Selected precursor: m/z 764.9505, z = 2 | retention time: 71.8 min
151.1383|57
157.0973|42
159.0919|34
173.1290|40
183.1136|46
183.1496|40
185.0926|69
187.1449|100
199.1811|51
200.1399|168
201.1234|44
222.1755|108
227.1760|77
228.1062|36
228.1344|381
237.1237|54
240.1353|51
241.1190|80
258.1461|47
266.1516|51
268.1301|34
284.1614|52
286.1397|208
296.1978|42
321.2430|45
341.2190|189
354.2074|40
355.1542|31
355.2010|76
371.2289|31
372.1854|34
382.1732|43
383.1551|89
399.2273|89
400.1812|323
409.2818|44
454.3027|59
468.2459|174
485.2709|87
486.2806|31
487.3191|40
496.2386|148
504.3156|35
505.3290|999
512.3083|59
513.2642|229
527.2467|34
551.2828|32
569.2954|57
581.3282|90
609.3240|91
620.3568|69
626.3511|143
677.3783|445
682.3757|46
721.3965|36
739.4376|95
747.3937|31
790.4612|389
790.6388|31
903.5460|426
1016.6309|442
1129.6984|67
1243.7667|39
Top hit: GDINILLIGDPSVAK(+4)
Match confidence: 99%
Also possible: nothing close
Molecular formula: C68H113[2H]4N17O22
Matched intensity: 80%
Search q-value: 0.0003
Organism: Homo sapiens
Precursor neutral mass: 1527.886 Da
Order not shown by the fragments: G1-I3, P11-S12
Interpreted peaks: 151.1383 y1 | 222.1755 y2 | 321.2430 y3 | 505.3290 y5 | 620.3568 y6 | 677.3783 y7 | 790.4612 y8 | 903.5460 y9 | 1016.6309 y10 | 1243.7667 y12 | 286.1397 b3 | 400.1812 b4 | 513.2642 b5 | 626.3511 b6 | 739.4376 b7 | 487.3191 y5-H2O | 268.1301 b3-H2O | 382.1732 b4-H2O | 383.1551 b4-NH3 | 496.2386 b5-NH3 | 609.3240 b6-NH3 | 258.1461 a3 | 372.1854 a4 | 485.2709 a5 | 157.0973 int PS-CO | 185.0926 int PS | 199.1811 int IL-CO | 200.1399 int IN-CO | 227.1760 int IL | 228.1344 int IN | 266.1516 int PSV-H2O | 284.1614 int PSV | 341.2190 int INI | 355.2010 int PSVA | 399.2273 int LIGD | 454.3027 int INIL

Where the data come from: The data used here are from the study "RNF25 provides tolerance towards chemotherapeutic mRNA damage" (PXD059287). Biological source: Homo sapiens. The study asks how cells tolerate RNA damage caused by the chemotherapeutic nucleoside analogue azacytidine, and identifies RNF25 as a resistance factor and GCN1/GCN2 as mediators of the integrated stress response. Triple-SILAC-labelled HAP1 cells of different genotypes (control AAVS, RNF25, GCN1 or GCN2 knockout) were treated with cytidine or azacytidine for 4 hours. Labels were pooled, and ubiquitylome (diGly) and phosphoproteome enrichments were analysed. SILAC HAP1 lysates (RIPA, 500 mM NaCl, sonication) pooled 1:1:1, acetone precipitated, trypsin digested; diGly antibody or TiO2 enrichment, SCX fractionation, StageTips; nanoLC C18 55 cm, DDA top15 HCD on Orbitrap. Conditions of this sample: strain: HAP1; material: cells; dose: 5 µM; time: 4 hours; extract: diGly (ubiquitin remnant) peptide enrichment. Digest: trypsin. Recorded with HCD fragmentation (instrument: Q Exactive Plus).